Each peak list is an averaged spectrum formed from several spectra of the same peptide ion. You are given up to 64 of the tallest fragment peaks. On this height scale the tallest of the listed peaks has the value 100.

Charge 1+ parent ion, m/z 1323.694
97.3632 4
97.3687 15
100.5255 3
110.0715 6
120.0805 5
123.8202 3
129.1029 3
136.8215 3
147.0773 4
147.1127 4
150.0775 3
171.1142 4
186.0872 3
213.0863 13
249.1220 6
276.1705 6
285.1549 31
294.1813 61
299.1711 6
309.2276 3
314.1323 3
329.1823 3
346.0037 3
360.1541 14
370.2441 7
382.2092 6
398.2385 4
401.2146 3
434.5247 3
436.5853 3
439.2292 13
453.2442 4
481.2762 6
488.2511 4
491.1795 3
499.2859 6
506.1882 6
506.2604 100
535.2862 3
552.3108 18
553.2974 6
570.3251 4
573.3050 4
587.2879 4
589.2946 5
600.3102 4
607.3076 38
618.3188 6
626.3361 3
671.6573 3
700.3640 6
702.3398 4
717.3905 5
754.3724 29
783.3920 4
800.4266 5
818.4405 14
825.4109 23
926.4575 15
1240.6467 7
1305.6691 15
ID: VANLTAFTPDFK (confident)
Formula: C62H94N14O18
Intensity explained: 77%
Bonds covered: 9 of 11
From protein: N-acetylglucosamine-6-phosphate deacetylase (nagA, P0AF18)
Taxon: Escherichia coli
Residues whose order the peaks leave open: V1-A2, P9-D10
Peak assignments: {"imm. F": 120.0805, "y1-18": 129.1029, "y1": 147.1127, "b2": 171.1142, "int. AN": 186.0872, "int. PD": 213.0863, "int. FT": 249.1220, "y2-18": 276.1705, "b3": 285.1549, "y2": 294.1813, "int. ANL": 299.1711, "int. TPD": 314.1323, "int. NLT": 329.1823, "int. PDF": 360.1541, "a4": 370.2441, "b4": 398.2385, "y4-18": 488.2511, "b5": 499.2859, "y4": 506.2604, "b6-18": 552.3108, "b6-17": 553.2974, "b6": 570.3251, "y5": 607.3076, "b7-17": 700.3640, "b7": 717.3905, "y6": 754.3724, "b8-18": 800.4266, "b8": 818.4405, "y7": 825.4109, "y8": 926.4575, "precursor-18": 1305.6691}

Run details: The biological material was derived from Escherichia coli. Peptides were fragmented with HCD.